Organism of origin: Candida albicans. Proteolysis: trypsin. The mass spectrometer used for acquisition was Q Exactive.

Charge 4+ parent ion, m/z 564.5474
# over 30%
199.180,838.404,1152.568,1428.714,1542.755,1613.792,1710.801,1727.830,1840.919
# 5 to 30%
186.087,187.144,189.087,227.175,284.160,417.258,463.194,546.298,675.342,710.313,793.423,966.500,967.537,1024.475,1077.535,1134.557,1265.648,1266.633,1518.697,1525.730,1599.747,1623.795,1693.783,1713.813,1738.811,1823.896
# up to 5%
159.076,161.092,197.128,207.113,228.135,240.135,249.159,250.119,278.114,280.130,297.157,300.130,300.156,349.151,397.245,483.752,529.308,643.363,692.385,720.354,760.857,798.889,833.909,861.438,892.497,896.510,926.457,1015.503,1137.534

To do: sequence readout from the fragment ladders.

The precursor is at m/z 564.5474, its charge is 4+, and its neutral mass is 2254.160 Da.

y fragments, read from the C-terminus, starting with one water and one proton (19.018):
y 417.258: +398.240 = a stretch of undetermined residues
y 546.298: +129.040 = E
y 675.342: +129.044 = E
y 838.404: +163.062 = Y
y 966.500: +128.096 = K
y 1152.568: +186.068 = E(+57.02)
y 1265.648: +113.080 = L/I
y 1428.714: +163.066 = Y
y 1542.755: +114.041 = N
y 1613.792: +71.037 = A
y 1727.830: +114.038 = N
y 1840.919: +113.089 = L/I
Remainder from the last y ion to MH+: 414.25 = a stretch of undetermined residues

What the steps support is <gap 414.25>LNANYLE(cam)KYEE<gap 398.240>; they leave the rest open. Read L as L or I.

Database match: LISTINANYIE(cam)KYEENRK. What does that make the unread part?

414.25 Da is LIST, whose residues add up to 414.248.
398.240 Da is NRK, whose residues add up to 398.239.
Whole peptide: calculated 2254.159 Da, measured 2254.160.

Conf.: good, 90%
Ion assignments: 1727.830 = y13; 1152.568 = y8; 1613.792 = y12; 1840.919 = y14; 838.404 = y6; 1710.801 = y13-NH3; 199.180 = a2; 1428.714 = y10; 1542.755 = y11; 966.500 = y7; 1265.648 = y9; 1823.896 = y14-NH3; 675.342 = y5; 227.175 = b2; 1525.730 = y11-NH3; 546.298 = y4; 417.258 = y3; 1134.557 = y8-H2O; 189.087 = internal ST; 186.087 = internal NA; 463.194 = internal NANY; 161.092 = internal ST-CO; 397.245 = b4-H2O; 798.889 = y12-NH3++; 250.119 = internal NY-CO; 228.135 = internal IN; 349.151 = internal ANY; 300.156 = internal IE(cam); 300.130 = internal NAN; 278.114 = internal NY; 483.752 = y7++